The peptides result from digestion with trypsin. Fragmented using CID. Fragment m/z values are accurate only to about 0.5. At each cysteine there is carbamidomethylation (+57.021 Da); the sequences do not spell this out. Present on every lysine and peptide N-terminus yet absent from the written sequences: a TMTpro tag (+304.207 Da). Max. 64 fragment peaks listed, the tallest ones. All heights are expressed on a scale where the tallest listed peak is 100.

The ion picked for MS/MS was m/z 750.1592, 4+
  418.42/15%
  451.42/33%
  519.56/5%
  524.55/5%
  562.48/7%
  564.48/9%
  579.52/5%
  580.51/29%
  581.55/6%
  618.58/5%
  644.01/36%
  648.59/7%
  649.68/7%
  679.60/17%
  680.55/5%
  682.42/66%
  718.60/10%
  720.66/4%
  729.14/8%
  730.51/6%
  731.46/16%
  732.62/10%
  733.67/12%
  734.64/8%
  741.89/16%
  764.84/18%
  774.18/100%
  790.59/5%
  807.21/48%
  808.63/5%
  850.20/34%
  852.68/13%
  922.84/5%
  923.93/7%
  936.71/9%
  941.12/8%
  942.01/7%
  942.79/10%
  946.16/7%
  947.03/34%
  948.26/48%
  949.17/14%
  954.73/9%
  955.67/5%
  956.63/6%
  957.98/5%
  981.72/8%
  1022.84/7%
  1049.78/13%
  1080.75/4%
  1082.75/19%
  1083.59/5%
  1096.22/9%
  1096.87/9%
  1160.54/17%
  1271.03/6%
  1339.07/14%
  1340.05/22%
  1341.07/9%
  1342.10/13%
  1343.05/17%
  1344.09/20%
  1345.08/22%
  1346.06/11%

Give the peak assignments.
y1 +K 451.42 | y2 +E 580.51 | y3 +V 679.60 | y5 +FQ 954.73 | y11^2 850.20 | b3 +KQA 936.71 | b11^3 644.01 | b12^3 +D 682.42 | b13^2 +F 1096.22 | b13^3 731.46 | b14^2 +Q 1160.54 | b14^3 774.18 | b15^3 +V 807.21 | y2-H2O 562.48 | y4-NH3 790.59 | y2 13C 581.55 | y3 13C 680.55 | y5 13C 955.67

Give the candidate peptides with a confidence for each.
KQASIYRDENDDFQVEK
Confidence: very high, 99%

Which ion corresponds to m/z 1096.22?
m/z: 1096.22 | Ion: b13^2 | Description: the first 13 residues (KQASIYRDENDDF), charge 2+